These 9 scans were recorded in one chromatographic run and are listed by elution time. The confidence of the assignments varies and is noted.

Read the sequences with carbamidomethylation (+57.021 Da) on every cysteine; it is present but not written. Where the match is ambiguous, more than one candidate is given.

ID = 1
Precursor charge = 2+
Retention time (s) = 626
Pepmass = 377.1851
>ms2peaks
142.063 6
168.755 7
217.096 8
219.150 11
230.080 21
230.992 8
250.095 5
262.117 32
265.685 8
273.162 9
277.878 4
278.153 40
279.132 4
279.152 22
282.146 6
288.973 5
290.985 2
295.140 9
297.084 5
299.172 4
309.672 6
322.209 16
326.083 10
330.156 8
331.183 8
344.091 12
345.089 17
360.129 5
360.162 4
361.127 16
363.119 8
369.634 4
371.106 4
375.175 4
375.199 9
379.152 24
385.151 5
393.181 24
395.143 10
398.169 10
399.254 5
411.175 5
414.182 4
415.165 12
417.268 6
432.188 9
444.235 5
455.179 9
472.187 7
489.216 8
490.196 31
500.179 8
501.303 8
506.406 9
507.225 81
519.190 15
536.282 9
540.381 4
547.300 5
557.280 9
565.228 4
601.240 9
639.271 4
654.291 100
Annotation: nothing assigned
Leading candidate: no reliable match

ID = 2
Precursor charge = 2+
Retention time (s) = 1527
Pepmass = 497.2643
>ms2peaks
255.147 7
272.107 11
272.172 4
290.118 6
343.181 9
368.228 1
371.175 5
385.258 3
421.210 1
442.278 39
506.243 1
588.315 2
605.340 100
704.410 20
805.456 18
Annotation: y2 +PR (272.172), y3 +L (385.258), y4 +G (442.278), y5 +Y (605.340), y6 +V (704.410), y7 +T (805.456), b3 +GMT (290.118), y2-NH3 (255.147), y3-NH3 (368.228), y5-NH3 (588.315), b3-H2O (272.107), b4-H2O (371.175), internal TVYG (421.210)
Leading candidate: GMTVYGLPR (99%)
Modifications: none
Mass error: +2.7 ppm
Residues whose order the peaks leave open: G1-M2, P8-R9

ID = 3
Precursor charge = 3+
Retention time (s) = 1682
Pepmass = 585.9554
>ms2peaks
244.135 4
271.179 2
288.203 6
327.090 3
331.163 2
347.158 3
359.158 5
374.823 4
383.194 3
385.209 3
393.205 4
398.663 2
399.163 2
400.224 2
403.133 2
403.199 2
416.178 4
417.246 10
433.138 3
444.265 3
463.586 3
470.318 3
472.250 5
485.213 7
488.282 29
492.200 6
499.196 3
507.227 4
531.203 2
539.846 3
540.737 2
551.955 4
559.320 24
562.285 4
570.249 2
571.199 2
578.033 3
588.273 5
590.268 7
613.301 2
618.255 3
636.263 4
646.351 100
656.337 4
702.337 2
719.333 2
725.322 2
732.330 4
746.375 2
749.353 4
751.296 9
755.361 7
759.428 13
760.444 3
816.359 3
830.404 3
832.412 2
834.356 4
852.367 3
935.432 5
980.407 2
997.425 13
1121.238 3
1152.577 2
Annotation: nothing assigned
Leading candidate: unidentified

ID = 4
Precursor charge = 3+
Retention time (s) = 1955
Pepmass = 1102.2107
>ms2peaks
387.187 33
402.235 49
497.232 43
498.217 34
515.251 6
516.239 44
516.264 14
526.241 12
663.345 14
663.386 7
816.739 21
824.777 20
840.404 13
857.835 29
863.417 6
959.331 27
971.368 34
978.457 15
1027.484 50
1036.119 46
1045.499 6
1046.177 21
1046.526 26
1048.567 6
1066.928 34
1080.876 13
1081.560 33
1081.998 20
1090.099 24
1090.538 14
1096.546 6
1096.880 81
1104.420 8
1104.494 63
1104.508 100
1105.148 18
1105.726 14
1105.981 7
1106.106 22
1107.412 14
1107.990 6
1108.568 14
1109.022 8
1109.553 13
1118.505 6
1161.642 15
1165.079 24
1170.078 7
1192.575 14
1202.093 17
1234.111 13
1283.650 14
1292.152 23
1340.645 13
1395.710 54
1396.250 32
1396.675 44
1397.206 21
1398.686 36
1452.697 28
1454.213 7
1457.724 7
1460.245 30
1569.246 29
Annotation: y4 (402.235), y13 (1192.575), y28^2+ (1395.710), b4 (387.187), b5 +Q (515.251), b8 +PLD (840.404), b13 (1340.645), y12-NH3 (1118.505), b5-H2O (497.232), b5-NH3 (498.217), b26-H2O^2+ (1283.650), parent-CH4SO^3+ (1080.876), parent-NH3^3+ (1096.546)
Leading candidate: LGTDQPLDQATISLQMGTNKGASQAGM[Oxidation]TAPGTK (50%) / LGTDQPLDQATISLQM[Oxidation]GTNKGASQAGMTAPGTK (10%)

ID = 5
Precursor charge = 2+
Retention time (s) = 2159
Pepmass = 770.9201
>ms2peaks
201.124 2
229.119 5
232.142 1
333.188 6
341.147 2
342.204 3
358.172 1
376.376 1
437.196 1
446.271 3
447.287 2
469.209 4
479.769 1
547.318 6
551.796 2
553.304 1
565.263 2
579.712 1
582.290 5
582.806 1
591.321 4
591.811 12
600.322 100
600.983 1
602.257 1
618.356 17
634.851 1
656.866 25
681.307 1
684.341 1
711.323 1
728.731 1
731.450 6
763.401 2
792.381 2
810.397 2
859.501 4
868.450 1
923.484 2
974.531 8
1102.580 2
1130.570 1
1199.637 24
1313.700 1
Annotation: y2 +GR (232.142), y3 +T (333.188), y4 +L (446.271), y5 +T (547.318), y6 +A (618.356), y7 +L (731.450), y8 +Q (859.501), y9 +D (974.531), y10 +Q (1102.580), y10^2+ (551.796), y11 +P (1199.637), y11^2+ (600.322), y12^2+ +L (656.866), b2 +VE (229.119), b3 +L (342.204), b7 (810.397), b8 +L (923.484), y11-H2O^2+ (591.321), y11-NH3^2+ (591.811), b7-H2O (792.381), a2 (201.124), internal PQD (341.147), internal PQDQL (582.290)
Leading candidate: VELPQDQLATLTGR (99%)
Modifications: none
Mass error: -0.0 ppm
Residues whose order the peaks leave open: V1-E2, G13-R14

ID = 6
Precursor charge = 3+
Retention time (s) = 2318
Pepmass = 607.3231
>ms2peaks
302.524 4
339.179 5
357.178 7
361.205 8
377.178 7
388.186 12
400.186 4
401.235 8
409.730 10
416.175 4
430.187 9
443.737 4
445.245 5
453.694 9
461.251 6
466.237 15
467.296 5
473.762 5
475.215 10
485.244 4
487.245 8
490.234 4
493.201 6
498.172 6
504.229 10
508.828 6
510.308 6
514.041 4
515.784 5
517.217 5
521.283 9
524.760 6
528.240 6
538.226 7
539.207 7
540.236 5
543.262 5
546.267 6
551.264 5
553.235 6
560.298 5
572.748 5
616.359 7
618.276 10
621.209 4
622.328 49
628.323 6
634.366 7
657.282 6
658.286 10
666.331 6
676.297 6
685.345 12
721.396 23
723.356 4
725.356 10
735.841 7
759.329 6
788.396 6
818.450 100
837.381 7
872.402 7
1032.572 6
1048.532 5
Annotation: y4 (521.283), y5 +T (622.328), y6 +V (721.396), y6^2+ (361.205), y7 +P (818.450), y7^2+ (409.730), y9 +TI (1032.572), b4 (388.186), b5 +S (475.215), b6-H2O (528.240), b7-H2O (657.282), b9-NH3 (872.402), internal QSAE (416.175), internal PVTF (445.245)
Leading candidate: SATQSAEITIPVTFQAR (90%)
Modifications: none
Mass error: -0.1 ppm
Residues whose order the peaks leave open: S1-Q4, A6-I8, T9-I10, F14-R17

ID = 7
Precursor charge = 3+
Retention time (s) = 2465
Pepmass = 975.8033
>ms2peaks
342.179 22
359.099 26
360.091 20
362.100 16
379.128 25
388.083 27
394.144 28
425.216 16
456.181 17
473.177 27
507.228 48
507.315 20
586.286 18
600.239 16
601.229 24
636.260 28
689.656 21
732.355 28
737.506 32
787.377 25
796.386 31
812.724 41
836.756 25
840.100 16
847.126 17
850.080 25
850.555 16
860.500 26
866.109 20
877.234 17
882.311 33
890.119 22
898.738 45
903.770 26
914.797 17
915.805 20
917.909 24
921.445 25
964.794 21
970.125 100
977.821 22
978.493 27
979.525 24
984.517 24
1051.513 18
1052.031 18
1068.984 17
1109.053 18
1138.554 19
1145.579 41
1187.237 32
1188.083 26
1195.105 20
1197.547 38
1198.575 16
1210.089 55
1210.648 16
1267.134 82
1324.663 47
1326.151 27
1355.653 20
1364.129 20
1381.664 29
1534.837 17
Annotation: y3 +NNM[Oxidation] (394.144), y4 +L (507.228), y5 +E (636.260), b5 (507.315), b20^2+ (1145.579), b21^2+ +E (1210.089), parent-NH3^3+ (970.125)
Leading candidate: VAHAKEENLSMHQMLDQTLLELNNM[Oxidation] (60%)

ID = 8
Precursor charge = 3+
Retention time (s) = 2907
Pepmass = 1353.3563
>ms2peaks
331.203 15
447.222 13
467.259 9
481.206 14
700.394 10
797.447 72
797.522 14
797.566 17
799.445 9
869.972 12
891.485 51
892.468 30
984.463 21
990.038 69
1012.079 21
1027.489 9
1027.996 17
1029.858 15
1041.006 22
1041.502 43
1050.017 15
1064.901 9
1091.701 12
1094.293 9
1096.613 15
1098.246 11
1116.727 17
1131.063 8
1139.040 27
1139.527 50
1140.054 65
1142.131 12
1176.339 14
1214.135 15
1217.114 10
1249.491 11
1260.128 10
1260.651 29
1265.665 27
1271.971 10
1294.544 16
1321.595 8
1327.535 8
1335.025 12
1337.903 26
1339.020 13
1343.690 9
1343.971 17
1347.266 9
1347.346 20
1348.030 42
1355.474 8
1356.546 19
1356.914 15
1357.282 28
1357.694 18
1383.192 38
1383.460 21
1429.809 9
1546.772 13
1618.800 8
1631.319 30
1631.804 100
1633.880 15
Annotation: nothing assigned
Leading candidate: no confident match

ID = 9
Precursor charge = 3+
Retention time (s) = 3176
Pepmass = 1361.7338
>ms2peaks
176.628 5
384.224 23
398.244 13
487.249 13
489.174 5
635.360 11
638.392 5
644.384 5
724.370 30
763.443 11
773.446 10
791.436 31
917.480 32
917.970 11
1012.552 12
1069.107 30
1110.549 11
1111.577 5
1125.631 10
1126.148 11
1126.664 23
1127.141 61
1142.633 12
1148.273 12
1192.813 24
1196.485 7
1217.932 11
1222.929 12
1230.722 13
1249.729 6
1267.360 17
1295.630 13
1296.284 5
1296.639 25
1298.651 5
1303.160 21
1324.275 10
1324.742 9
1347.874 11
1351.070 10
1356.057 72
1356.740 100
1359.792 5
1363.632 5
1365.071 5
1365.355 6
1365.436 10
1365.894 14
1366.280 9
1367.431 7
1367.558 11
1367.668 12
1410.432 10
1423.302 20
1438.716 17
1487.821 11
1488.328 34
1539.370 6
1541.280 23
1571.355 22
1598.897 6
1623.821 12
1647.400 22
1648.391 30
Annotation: y10 (1110.549), y12 +GQ (1295.630), y15 +WAA (1623.821), y17^2+ +PL (917.480), b4 (384.224), b6 +FI (644.384), b7 +F (791.436), b21^2+ (1012.552), b22^2+ +L (1069.107), b23^2+ +L (1125.631), b25^2+ +PL (1230.722), b29^2+ (1423.302), b7-H2O (773.446), parent-NH3^3+ (1356.057), internal PSQVLL (638.392)
Leading candidate: QGVVFIFPGGPGGLASKPSQVLLPLWAAGQTPDFFGSALR (90%)
Modifications: none
Mass error: +0.3 ppm
Residues whose order the peaks leave open: Q1-V4, F5-I6, P8-V21, P24-L25, W26-A28, T31-R40

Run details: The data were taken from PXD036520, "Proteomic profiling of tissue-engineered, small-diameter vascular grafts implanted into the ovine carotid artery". Derived from Ovis aries. Tissue homogenised in T-PER with protease inhibitors, acetone precipitation, urea, DTT/iodoacetamide, trypsin digestion, stage-tip desalting; label-free shotgun UHPLC-MS/MS on timsTOF Pro. Digestion: trypsin. Note that the instrument was timsTOF Pro.